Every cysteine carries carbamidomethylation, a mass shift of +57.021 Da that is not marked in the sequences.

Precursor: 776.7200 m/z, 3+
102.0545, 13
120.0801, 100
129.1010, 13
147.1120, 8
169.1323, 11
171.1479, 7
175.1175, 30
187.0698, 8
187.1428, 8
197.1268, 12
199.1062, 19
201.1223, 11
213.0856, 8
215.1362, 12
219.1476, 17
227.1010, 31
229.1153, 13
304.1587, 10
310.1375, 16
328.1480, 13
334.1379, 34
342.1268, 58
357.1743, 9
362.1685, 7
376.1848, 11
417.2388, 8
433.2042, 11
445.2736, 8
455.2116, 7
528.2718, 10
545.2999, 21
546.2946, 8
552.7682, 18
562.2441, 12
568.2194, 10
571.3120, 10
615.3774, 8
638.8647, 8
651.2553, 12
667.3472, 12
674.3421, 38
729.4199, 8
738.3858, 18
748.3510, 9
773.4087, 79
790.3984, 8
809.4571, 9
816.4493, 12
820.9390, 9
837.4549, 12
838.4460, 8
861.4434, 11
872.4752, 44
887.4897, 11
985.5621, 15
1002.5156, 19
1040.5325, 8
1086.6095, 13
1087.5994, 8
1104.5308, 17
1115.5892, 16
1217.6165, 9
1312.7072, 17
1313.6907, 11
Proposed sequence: ADFVELPEDPETLVVEQIER
Estimated confidence: 0.99
Molecular formula: C103H162N24O37
Mass error: -6.5 ppm
Intensity explained: 67%
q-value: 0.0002
From protein: Succinate dehydrogenase flavoprotein subunit (dhsA, Q9KZ90)
Species: Streptomyces coelicolor
Ions assigned: 120.0801 is imm F; 773.4087 is y6; 342.1268 is PED internal; 872.4752 is y7; 674.3421 is y5; 334.1379 is b3; 227.1010 is PE internal; 175.1175 is y1; 545.2999 is y4; 199.1062 is PE-CO internal; 1312.7072 is y11; 310.1375 is PET-H2O internal; 985.5621 is y8; 328.1480 is PET internal; 229.1153 is VE internal; 1086.6095 is y9; 102.0545 is imm E; 562.2441 is b5; 197.1268 is TL-H2O internal; 215.1362 is TL internal; 376.1848 is FVE internal; 201.1223 is VE-CO internal; 433.2042 is b4; 304.1587 is y2; 528.2718 is y4-NH3; 568.2194 is PEDPE internal; 357.1743 is VEQ internal; 417.2388 is y3; 187.1428 is TL-CO internal; 213.0856 is DP internal; 187.0698 is b2; 362.1685 is DFV internal; 455.2116 is LPED internal

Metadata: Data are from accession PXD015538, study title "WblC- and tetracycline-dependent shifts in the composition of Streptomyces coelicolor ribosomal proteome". Material from Streptomyces coelicolor A3(2) was analysed. Conditions of this sample: strain: A3(2); material: 70S ribosome fraction; genotype: wild type; treatment: untreated. Digested with trypsin. For these measurements the instrument was Q Exactive and fragmentation was done by HCD.